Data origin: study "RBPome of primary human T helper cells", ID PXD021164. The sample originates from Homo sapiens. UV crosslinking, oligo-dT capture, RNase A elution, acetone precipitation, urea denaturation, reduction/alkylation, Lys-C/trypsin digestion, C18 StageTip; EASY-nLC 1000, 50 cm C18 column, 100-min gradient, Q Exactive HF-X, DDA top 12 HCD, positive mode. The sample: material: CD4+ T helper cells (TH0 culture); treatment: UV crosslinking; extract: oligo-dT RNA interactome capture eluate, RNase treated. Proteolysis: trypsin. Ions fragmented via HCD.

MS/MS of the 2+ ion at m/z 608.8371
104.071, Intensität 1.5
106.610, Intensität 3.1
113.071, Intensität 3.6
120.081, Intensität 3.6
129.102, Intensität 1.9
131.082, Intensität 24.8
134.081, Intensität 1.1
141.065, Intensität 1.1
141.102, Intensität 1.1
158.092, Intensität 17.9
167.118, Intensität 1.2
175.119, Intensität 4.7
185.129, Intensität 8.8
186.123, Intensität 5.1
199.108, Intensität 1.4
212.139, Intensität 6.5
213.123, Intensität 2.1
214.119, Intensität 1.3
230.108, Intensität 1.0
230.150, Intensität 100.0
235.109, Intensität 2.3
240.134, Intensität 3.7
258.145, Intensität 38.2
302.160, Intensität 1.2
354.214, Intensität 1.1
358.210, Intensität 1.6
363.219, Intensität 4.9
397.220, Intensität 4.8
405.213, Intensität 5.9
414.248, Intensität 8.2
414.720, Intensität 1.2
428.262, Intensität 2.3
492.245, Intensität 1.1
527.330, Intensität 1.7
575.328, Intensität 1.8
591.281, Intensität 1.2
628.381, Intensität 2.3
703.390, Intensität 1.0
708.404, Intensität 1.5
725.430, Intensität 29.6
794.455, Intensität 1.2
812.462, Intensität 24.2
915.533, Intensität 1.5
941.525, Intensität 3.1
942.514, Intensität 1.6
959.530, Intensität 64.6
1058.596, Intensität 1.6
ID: [Carbamidomethyl]-TVFSPTLPAAR
ID confidence: leaning
Fragment assignments:
175.119  y1
414.248  y4
527.330  y5
628.381  y6
725.430  y7
363.219  y7^2
812.462  y8
959.530  y9
1058.596  y10
258.145  b2
405.213  b3
492.245  b4
158.092  y1-NH3
397.220  y4-NH3
708.404  y7-NH3
354.214  y7-H2O^2
794.455  y8-H2O
941.525  y9-H2O
240.134  b2-H2O
131.082  a1
230.150  a2
199.108  internal PT
235.109  internal FS
120.081  Imm-F